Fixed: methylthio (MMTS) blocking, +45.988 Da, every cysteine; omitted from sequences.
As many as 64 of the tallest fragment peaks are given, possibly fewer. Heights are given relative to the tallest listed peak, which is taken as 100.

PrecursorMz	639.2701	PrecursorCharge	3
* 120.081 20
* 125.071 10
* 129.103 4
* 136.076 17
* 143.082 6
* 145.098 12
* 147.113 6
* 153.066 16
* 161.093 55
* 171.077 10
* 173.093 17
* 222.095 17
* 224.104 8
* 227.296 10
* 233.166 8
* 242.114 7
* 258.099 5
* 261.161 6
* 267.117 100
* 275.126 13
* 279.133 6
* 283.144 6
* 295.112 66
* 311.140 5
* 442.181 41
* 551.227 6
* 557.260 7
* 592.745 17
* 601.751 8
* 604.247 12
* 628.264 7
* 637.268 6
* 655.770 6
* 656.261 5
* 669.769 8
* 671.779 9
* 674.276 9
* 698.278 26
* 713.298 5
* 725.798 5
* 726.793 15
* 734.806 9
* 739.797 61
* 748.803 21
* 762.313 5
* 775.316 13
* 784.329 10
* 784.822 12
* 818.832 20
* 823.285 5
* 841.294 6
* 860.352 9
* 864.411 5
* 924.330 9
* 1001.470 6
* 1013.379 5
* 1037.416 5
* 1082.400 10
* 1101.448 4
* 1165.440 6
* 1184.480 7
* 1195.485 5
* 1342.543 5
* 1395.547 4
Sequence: MYFLTAHHCGMGTASTAA
Assignment confidence: very strong, 99%
Chemical formula: C81H122N22O24S4; Error: -0.0 ppm; Species: Achromobacter lyticus; Observed mass: 1914.788 Da; Residues whose order the peaks leave open: M1-Y2, L4-H7, C9-G10, S15-T16
Fragment matches: a2 (267.117), b2 (295.112), b13-H2O++ (739.797), y2 (161.093), b3 (442.181), b12++ (698.278), b13++ (748.803), imm F (120.081), b15-H2O++ (818.832), imm Y (136.076), int(TA) (173.093), b14-H2O++ (775.316), int(HH) (275.126), int(TA-CO) (145.098), b10++ (604.247), b14++ (784.329), int(FL-CO) (233.166), b11++ (669.769), b8 (1001.470), int(YF-CO) (283.144), y2-H2O (143.082), int(FL) (261.161), b7 (864.411), int(YF) (311.140), b12 (1395.547)

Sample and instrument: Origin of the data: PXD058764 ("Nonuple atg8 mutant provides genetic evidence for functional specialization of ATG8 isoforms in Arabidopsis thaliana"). The biological material was derived from Arabidopsis thaliana. Enzyme: trypsin. Precursors were fragmented using HCD; instrument: Orbitrap Exploris 480.